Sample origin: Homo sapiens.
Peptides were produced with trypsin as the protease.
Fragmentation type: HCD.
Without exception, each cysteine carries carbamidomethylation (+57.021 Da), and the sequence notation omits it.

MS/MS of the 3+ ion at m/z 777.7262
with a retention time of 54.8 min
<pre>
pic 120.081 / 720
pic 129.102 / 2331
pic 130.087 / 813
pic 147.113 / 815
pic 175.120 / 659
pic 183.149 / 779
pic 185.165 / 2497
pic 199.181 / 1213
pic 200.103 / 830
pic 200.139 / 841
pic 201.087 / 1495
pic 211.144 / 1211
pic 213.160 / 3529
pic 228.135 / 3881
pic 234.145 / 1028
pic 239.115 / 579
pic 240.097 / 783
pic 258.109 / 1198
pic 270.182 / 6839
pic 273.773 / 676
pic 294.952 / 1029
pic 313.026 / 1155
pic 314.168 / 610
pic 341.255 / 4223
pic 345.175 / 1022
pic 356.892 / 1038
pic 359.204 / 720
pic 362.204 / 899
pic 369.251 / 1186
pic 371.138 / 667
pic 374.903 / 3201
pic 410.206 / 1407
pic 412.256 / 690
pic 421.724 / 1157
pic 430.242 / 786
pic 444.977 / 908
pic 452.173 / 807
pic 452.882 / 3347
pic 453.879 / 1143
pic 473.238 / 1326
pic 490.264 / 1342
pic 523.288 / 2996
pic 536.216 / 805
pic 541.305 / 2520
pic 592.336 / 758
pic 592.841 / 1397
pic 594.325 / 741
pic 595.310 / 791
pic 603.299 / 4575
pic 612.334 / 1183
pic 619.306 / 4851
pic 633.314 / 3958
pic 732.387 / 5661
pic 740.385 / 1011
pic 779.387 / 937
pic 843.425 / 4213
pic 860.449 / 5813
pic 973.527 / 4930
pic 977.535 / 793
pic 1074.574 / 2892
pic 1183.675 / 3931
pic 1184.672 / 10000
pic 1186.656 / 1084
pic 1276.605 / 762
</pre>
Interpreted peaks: y_1+ 147.113, y_2+ 234.145, y_3+ 362.204, y_4+ 490.264, y_5+ 619.306, y_6+ 732.387, y_7+ 860.449, y_8+ 973.527, y_9+ 1074.574, b_2+ 201.087, b_3+ 314.168, b_5+ 541.305, b_6+ 612.334, b_7+ 740.385, y_1-H2O+ 129.102, y_1-NH3+ 130.087, y_3-NH3+ 345.175, y_4-NH3+ 473.238, y_7-NH3+ 843.425, y_7-H2O++ 421.724, b_4-H2O+ 410.206, b_5-H2O+ 523.288, b_6-H2O+ 594.325, b_6-NH3+ 595.310, int. ALNL 412.256
Rank 1: EALNLAQMQ[Deamidated]EQTLQLEQQSK, uncertain, 55% / EALNLAQMQEQ[Deamidated]TLQLEQQSK, outside chance, 25% / EALNLAQ[Deamidated]MQEQTLQLEQQSK, outside chance, 10% / EALNLAQMQEQTLQLEQQSK selected as M+1, outside chance, 5%
Protein: ATPase family AAA domain-containing protein 3B (ATAD3B, Q5T9A4)